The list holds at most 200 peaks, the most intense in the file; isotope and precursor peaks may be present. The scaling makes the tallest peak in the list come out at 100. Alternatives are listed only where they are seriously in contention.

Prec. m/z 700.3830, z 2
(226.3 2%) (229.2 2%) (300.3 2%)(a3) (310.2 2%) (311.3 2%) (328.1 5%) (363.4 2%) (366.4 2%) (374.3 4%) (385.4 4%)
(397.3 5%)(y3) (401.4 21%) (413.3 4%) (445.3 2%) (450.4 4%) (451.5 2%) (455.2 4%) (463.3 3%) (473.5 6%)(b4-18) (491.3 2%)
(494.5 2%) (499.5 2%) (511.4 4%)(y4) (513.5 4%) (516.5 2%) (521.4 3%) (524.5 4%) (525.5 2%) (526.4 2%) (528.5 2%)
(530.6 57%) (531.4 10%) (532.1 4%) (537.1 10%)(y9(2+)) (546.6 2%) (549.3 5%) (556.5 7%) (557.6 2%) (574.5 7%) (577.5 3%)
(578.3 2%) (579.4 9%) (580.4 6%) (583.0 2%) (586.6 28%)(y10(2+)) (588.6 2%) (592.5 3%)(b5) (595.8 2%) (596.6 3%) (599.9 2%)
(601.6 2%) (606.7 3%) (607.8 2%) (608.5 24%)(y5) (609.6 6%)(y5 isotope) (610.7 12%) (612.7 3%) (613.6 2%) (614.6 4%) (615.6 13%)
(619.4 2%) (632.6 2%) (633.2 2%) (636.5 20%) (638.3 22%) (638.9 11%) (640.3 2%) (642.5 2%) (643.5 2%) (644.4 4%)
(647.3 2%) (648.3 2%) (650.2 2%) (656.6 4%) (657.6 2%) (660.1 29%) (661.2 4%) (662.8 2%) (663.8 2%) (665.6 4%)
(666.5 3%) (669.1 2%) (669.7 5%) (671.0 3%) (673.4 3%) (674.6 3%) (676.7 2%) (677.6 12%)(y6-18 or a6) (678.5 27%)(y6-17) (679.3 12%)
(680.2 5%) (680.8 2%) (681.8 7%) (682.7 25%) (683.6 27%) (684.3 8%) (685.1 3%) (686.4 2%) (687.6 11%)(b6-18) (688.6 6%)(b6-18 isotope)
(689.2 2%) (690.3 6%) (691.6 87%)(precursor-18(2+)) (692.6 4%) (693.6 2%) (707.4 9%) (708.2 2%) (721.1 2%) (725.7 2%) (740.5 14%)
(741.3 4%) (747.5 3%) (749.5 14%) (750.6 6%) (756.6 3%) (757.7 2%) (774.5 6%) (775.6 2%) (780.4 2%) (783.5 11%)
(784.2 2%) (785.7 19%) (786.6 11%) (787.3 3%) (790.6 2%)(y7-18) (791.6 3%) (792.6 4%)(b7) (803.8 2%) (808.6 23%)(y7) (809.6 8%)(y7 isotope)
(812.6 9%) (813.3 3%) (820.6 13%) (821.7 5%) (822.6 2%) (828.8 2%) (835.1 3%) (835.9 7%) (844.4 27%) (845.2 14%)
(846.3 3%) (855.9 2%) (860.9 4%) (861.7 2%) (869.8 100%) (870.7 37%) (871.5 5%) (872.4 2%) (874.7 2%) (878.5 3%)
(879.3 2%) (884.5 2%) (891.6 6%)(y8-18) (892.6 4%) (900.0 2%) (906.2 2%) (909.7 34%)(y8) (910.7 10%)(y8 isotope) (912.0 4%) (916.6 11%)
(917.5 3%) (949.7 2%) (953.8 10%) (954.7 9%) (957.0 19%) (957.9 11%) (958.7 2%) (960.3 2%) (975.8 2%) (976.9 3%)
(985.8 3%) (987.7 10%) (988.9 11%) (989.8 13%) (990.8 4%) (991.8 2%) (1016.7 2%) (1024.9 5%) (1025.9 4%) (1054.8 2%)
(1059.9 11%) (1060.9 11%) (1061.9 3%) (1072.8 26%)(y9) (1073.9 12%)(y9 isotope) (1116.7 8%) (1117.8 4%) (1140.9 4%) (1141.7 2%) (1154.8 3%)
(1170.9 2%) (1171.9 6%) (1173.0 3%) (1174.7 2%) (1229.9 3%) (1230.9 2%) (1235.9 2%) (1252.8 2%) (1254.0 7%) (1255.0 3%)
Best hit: EVVYTLSPNHLK
How sure: 99%
Modifications: none
Calculated monoisotopic mass: 1398.7507 Da
Mass error: +0.5 ppm
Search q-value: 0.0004
Neutral mass: 1398.751 Da
Order not fixed by the main ion series: E1-V2, L6-S7, H10-K12

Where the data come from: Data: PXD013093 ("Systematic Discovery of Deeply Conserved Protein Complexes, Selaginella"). This sample is of Selaginella moellendorffii origin. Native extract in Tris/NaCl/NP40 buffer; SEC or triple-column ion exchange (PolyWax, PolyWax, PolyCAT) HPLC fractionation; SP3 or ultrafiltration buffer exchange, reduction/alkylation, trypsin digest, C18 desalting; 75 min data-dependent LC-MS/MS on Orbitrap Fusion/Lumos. Experimental condition: run type: fraction series; material: green tissue; extract: native protein extract, size exclusion chromatography; fraction: SEC fraction 12. Peptides were generated by digestion with trypsin. Spectra were acquired on Orbitrap Fusion Lumos. Fragment m/z values are accurate only to about 0.5.